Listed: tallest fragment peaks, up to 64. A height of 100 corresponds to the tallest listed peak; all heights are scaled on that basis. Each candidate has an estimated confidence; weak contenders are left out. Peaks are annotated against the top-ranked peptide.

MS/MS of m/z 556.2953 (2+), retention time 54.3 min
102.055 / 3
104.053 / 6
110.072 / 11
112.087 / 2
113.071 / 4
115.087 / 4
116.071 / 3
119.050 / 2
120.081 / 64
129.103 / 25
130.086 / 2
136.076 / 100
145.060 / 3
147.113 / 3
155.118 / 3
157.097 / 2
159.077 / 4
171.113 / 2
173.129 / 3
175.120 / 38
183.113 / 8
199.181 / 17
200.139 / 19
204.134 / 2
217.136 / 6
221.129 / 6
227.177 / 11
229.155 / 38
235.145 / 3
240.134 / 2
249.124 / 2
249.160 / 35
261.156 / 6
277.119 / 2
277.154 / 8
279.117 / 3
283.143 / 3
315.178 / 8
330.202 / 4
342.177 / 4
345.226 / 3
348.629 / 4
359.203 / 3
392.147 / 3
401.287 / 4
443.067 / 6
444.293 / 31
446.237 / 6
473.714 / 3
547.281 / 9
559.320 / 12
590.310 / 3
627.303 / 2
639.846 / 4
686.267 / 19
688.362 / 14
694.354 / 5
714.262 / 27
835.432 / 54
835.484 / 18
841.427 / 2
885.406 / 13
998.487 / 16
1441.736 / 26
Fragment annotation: imm Y at 136.076, imm F at 120.081, y7 at 835.432, y1 at 175.120, a2 at 249.160, y4 at 444.293, internal-VG-CO at 129.103, y8 at 998.487, y6 at 688.362, y5 at 559.320, b2 at 277.154, y3 at 345.226, imm E at 102.055, internal-FED at 392.147, internal-FE-CO at 249.124, internal-FE at 277.119, imm R-NH3 at 112.087, internal-VG at 157.097, internal-GL at 171.113
Putative peptide: IYFEDVGLR
Estimated confidence: confident
PTMs: none
Calculated monoisotopic mass: 1110.5710 Da
Mass error: +4.6 ppm
Explained intensity: 55%
Cleavages seen: 7 of 8
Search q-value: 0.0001
Neutral mass: 1110.576 Da

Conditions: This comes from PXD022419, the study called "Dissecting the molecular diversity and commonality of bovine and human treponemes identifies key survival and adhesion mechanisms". Recorded for this sample: material: cell pellet. Proteolytic enzyme: trypsin. Spectrometer: Q Exactive.